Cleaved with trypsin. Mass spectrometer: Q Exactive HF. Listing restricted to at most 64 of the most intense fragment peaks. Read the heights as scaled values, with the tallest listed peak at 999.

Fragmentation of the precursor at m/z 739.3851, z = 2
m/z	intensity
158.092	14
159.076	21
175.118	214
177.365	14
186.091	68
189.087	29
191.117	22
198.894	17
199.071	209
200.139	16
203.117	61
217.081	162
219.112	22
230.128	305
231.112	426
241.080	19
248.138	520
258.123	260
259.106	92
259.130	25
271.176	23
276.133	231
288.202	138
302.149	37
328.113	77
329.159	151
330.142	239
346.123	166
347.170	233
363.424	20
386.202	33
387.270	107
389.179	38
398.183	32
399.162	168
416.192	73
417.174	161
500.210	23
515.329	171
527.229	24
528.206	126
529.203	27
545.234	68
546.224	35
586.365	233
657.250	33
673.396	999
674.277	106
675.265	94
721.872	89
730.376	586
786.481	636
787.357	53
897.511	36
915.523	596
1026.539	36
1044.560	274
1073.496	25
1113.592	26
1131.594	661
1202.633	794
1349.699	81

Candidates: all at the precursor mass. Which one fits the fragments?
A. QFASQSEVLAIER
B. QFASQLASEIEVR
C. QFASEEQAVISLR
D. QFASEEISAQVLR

QFASEEISAQVLR, labeled D. Matched fragment ions of the b and y series: 7 for A, 7 for B, 10 for C and 14 for D.

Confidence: very strong
Matched peaks: 175.12 (y1+), 288.20 (y2+), 387.27 (y3+), 515.33 (y4+), 586.37 (y5+), 673.40 (y6+), 786.48 (y7+), 915.52 (y8+), 1044.56 (y9+), 1131.59 (y10+), 1202.63 (y11+), 1349.70 (y12+), 276.13 (b2+), 347.17 (b3+), 158.09 (y1-NH3+), 271.18 (y2-NH3+), 897.51 (y8-H2O+), 1113.59 (y10-H2O+), 258.12 (b2-H2O+), 259.11 (b2-NH3+), 329.16 (b3-H2O+), 330.14 (b3-NH3+), 416.19 (b4-H2O+), 417.17 (b4-NH3+), 545.23 (b5-H2O+), 674.28 (b6-H2O+), 675.27 (b6-NH3+), 787.36 (b7-H2O+), 248.14 (a2+), 730.38 (prec-H2O++), 159.08 (internal AS), 189.09 (internal SE-CO), 191.12 (internal FA-CO), 199.07 (internal SE-H2O), 217.08 (internal SE), 219.11 (internal FA), 328.11 (internal SEE-H2O), 346.12 (internal SEE), 386.20 (internal SAQV)